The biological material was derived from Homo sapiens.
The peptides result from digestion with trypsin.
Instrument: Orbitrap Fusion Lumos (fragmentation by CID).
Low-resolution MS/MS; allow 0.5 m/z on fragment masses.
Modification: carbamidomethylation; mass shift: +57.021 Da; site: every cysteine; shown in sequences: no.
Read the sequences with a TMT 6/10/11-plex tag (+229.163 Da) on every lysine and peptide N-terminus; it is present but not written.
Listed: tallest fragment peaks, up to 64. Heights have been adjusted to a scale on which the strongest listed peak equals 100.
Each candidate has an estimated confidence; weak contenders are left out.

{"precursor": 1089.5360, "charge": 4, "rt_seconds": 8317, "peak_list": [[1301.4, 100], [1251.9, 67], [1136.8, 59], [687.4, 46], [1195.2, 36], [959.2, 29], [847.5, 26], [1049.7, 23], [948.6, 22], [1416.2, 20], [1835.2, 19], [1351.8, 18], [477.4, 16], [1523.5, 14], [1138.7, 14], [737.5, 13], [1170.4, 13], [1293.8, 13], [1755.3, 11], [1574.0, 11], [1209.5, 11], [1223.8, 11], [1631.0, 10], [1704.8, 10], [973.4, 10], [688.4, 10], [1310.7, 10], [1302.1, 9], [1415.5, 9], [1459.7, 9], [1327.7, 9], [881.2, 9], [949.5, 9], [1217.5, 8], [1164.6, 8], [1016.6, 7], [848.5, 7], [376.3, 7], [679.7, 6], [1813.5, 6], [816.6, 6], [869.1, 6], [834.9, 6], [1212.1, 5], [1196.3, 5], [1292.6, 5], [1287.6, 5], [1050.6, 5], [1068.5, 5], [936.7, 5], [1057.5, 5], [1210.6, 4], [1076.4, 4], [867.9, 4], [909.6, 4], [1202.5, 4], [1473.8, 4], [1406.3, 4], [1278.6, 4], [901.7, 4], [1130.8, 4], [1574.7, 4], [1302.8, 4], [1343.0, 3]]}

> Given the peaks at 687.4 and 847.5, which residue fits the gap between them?
Gap of 160.1 observed, consistent with residue mass 160.0 for cysteine (C) with carbamidomethylation.

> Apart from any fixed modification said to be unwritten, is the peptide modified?
None to report.

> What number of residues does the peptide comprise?
Residue count: 35.

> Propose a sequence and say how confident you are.
QCGLQADREADGTEGVDEDIIVTQSQTNFTCPITK
Certainty: 99%

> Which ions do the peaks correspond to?
376.3: y1
477.4: y2
687.4: y4
737.5: b11(2+)
847.5: y5
848.5: y5 iso1
881.2: b14(2+)
909.6: b15(2+)
948.6: y6
949.5: y6 iso1
959.2: b16(2+)
1016.6: b17(2+)
1138.7: b19(2+)
1195.2: b20(2+)
1209.5: y8
1210.6: y8 iso1
1251.9: b21(2+)
1287.6: b9
1301.4: b22(2+)
1310.7: y9
1351.8: b23(2+)
1415.5: b24(2+)
1473.8: b11
1523.5: b26(2+)
1574.0: b27(2+)
1631.0: b28(2+)
1835.2: b31(2+)

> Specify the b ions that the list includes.
b9, b11, b14, b15, b16, b17, b19, b20, b21, b22, b23, b24, b26, b27, b28 and b31.

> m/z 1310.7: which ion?
m/z 1310.7, ion y9, the last 9 residues (TNFTCPITK), charge 1+.